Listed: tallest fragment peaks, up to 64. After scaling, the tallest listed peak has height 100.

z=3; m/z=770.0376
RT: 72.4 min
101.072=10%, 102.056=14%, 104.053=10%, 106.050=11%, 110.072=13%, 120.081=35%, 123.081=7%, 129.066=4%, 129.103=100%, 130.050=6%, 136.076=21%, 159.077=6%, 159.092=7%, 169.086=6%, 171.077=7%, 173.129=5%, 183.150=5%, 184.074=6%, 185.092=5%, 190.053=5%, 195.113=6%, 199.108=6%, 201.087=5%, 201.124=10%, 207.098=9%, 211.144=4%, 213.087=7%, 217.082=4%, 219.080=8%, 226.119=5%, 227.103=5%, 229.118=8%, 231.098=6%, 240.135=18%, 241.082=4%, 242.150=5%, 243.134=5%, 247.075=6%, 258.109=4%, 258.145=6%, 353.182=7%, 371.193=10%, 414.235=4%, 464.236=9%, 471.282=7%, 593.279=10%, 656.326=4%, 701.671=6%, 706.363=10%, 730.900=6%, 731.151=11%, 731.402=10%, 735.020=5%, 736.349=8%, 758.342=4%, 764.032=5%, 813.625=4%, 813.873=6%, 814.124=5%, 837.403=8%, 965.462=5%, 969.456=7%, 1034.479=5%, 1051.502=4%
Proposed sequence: [+42.0106]-AKEGVEKAEETEQMIEKETS (0.99)
PTMs: acetylation on the N-terminus
Molecular formula: C95H158N24O40S
Error: +5.3 ppm
Explained intensity: 26%
Bond coverage: 10 of 19
From protein: Synaptic vesicle membrane protein VAT-1 homolog-like (Vat1l, Q80TB8)
Neutral mass: 2307.091 Da
Residues whose order the peaks leave open: A1-K2, G4-E6, K7-E12, K17-E18
Assignments: y1 106.050 | y2 207.098 | y4 464.236 | y5 593.279 | y6 706.363 | y7 837.403 | y8 965.462 | y17^2+ 969.456 | b2 242.150 | b3 371.193 | b6 656.326 | b13^2+ 736.349 | b18^2+ 1051.502 | b3-H2O 353.182 | precursor-H2O^3+ 764.032 | internal KEGV 414.235 | Imm-Q 101.072 | Imm-E 102.056 | Imm-M 104.053

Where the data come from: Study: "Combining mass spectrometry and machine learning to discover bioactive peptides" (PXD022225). Species of origin: Mus musculus. Conditions of this sample: material: brain; strain: C57BL/KS; genotype: Lepr db/+; health: lean control; time: age 15 weeks. Peptides analyzed as is, no protease digest. Which fragmentation method? HCD.